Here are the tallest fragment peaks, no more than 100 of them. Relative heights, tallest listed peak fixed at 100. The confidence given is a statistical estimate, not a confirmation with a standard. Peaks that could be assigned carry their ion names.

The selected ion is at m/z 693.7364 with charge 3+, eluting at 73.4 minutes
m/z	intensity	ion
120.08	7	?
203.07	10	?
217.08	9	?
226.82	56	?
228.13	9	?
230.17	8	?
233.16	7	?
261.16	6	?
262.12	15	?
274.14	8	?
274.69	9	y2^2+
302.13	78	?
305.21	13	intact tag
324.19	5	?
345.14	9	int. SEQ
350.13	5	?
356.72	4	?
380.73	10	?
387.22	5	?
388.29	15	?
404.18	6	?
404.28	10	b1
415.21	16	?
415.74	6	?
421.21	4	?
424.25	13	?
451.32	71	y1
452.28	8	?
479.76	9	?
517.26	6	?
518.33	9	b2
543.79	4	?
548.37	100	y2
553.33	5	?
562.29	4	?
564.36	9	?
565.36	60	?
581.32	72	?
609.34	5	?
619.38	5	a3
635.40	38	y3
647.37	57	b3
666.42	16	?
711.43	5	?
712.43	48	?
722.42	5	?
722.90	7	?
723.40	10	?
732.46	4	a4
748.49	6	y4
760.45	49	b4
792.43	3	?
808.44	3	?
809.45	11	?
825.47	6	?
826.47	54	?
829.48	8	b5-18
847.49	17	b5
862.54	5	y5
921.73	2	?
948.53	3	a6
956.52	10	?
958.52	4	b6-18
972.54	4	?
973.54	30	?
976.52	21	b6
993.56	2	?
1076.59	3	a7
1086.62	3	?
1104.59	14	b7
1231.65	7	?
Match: (+304.21)-VNEISEQLNLSPK(+304.21)
How sure: very strong
Modified residues: a TMTpro tag on the N-terminus and a TMTpro tag on K13 | Monoisotopic mass: 2078.1869 Da | Mass error: +0.2 ppm | Intensity explained: 39% | Backbone bonds with an ion: 12 of 12 | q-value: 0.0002

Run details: The protease used was trypsin. The instrument used was Orbitrap Fusion Lumos.